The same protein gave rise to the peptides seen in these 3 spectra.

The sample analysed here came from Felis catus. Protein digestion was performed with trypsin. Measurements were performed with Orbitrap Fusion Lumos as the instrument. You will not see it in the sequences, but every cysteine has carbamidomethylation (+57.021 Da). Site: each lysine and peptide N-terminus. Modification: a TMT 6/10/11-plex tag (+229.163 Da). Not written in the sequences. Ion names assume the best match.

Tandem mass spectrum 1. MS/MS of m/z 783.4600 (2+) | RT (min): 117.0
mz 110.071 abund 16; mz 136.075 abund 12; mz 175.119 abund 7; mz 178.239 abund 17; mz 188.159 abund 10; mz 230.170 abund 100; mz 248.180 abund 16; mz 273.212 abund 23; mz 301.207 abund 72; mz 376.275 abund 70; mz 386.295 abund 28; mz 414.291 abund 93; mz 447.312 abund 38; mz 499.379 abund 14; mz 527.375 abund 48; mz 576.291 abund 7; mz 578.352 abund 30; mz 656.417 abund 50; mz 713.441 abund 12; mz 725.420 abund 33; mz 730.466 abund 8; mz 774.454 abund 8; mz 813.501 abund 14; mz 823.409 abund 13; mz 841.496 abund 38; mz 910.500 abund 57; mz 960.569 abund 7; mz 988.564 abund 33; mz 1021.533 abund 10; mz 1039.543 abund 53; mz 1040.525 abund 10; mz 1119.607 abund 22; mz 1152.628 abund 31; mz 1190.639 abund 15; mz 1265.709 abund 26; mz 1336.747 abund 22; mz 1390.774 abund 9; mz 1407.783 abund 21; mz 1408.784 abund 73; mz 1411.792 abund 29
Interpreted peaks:
230.170 tag ion
273.212 a1
301.207 b1
376.275 y1
386.295 a2
414.291 b2
447.312 y2
499.379 a3
527.375 b3
578.352 y3
656.417 b4
713.441 b5
725.420 y4
774.454 parent-H2O 2+
813.501 a6
841.496 b6
910.500 y6
960.569 a7
988.564 b7
1021.533 y7-H2O
1039.543 y7
1119.607 b8
1152.628 y8
1190.639 b9
1265.709 y9
Sequence: ALIEGQFMAK - confident

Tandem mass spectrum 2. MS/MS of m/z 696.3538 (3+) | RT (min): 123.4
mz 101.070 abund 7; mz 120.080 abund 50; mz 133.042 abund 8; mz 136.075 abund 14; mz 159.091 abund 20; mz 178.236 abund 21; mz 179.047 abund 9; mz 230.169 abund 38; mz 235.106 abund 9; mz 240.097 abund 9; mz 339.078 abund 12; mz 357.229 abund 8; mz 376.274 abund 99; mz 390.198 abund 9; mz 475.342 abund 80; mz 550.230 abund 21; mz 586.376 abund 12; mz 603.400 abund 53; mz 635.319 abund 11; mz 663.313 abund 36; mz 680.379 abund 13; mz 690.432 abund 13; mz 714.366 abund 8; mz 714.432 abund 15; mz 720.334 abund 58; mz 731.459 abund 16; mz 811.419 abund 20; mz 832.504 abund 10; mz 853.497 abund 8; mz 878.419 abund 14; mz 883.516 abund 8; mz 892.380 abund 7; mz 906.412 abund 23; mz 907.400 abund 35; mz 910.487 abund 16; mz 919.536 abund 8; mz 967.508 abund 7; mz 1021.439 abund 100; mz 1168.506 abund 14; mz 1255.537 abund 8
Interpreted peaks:
101.070 Imm-Q
120.080 Imm-F
133.042 Imm-C(cam)
159.091 Imm-W
230.169 tag ion
235.106 int FS
376.274 y1
390.198 b1
475.342 y2
550.230 b2
586.376 y3-NH3
603.400 y3
635.319 a3
663.313 b3
714.432 y4-NH3
720.334 b4
731.459 y4
832.504 y5
878.419 a5
906.412 b5
919.536 y6
1021.439 b6
1168.506 b7
1255.537 b8
Sequence: CCLGWDFSTQQVK - confident

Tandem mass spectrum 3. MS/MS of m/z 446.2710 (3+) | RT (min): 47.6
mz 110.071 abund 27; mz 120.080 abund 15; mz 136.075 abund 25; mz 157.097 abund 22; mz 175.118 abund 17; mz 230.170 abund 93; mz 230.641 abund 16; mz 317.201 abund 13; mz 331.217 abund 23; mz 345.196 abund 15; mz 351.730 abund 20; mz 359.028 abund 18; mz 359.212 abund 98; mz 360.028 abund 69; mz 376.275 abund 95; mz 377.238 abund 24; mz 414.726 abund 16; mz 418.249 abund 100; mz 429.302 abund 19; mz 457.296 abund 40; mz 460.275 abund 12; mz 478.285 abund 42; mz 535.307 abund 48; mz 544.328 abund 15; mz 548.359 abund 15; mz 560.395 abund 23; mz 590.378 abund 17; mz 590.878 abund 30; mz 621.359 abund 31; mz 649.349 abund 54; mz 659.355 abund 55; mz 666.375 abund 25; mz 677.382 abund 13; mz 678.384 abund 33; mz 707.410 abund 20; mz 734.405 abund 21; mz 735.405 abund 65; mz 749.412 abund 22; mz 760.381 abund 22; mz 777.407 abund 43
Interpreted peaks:
120.080 Imm-F
230.170 tag ion
376.275 y1
377.238 b1
429.302 y2-H2O
460.275 b2-H2O
478.285 b2
535.307 b3
560.395 y3
649.349 b4
749.412 a5
760.381 b5-NH3
777.407 b5
Sequence: FTGNQIAK - confident

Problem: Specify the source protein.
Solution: Xylulose kinase (XYLB, A0ABI7WP69).

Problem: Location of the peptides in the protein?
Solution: CCLGWDFSTQQVK (9-21), FTGNQIAK (171-178), ALIEGQFMAK (410-419).

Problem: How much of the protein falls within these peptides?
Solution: covered=31; length=553 residues; coverage=6%